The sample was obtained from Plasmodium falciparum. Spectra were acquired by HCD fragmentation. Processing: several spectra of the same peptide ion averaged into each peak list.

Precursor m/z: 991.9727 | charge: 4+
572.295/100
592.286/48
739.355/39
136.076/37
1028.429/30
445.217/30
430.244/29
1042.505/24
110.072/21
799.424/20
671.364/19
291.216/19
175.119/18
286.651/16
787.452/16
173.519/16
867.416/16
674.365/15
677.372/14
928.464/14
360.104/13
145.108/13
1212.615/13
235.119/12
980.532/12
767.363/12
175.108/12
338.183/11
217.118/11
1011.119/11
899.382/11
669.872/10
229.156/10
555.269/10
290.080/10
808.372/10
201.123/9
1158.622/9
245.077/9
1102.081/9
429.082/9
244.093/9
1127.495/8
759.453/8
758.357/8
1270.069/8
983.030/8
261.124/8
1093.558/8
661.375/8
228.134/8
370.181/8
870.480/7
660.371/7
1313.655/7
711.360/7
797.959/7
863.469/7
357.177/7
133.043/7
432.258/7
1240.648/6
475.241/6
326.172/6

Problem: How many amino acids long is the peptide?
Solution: Length: 30 residues.

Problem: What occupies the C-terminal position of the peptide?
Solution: Residue: arginine (R).

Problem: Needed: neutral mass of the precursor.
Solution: (m/z − 1.00728) × 4 = 3963.862 Da.

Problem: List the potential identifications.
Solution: (itraq4)-GNEFFC(cam)EVDEDYIQDK(itraq4)FNLTGLNEQVPHYR (prob. 0.99)

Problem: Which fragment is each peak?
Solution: 175.119 = y1; 338.183 = y2; 475.241 = y3; 572.295 = y4; 286.651 = y4++; 671.364 = y5; 799.424 = y6; 928.464 = y7; 1042.505 = y8; 1212.615 = y10; 1313.655 = y11; 980.532 = y15++; 1102.081 = y17++; 1158.622 = y18++; 445.217 = b3; 592.286 = b4; 739.355 = b5; 899.382 = b6; 1028.429 = b7; 1127.495 = b8; 1270.069 = b18++; 555.269 = y4-NH3; 1093.558 = y17-NH3++; 711.360 = a5; 228.134 = int NL; 235.119 = int PH; 244.093 = int NE; 245.077 = int DE; 290.080 = int C(cam)E; 357.177 = int IQD; 360.104 = int DED; 110.072 = immonium H; 133.043 = immonium C(cam); 136.076 = immonium Y; 145.108 = tag ion

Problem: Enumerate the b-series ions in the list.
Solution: b3, b4, b5, b6, b7, b8 and b18.